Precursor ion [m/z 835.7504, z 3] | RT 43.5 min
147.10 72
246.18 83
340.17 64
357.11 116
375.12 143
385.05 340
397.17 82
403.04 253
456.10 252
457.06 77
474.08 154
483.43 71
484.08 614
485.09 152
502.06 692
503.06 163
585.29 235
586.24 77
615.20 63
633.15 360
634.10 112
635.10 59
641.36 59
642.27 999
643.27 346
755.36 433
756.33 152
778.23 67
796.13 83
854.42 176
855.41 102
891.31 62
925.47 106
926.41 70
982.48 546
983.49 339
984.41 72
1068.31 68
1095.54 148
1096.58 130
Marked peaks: 147.10 y1 | 246.18 y2 | 375.12 y3 | 585.29 y5 | 642.27 y6 | 755.36 y7 | 854.42 y8 | 925.47 y9 | 982.48 y10 | 1095.54 y11 | 403.04 b4 | 502.06 b5 | 633.15 b6 | 796.13 b7 | 1068.31 b10 | 357.11 y3-18 | 385.05 b4-18 | 484.08 b5-18 | 615.20 b6-18 | 778.23 b7-18 | 474.08 a5 | 485.09 b5-18+i | 503.06 b5+i | 586.24 y5+i | 634.10 b6+i | 643.27 y6+i | 756.33 y7+i | 926.41 y9+i | 983.49 y10+i | 1096.58 y11+i
Putative peptide: C[Pyro-carbamidomethyl]DGSVMYSQGATGLIGAVLGPIEVK (medium)
Measured neutral mass: 2504.229 Da

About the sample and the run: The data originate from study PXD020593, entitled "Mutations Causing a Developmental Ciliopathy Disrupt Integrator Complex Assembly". Species in the dataset: Drosophila melanogaster and Homo sapiens. Proteins were cut into peptides with trypsin. Measured on Orbitrap Fusion. Fragment tolerance: 0.5 m/z.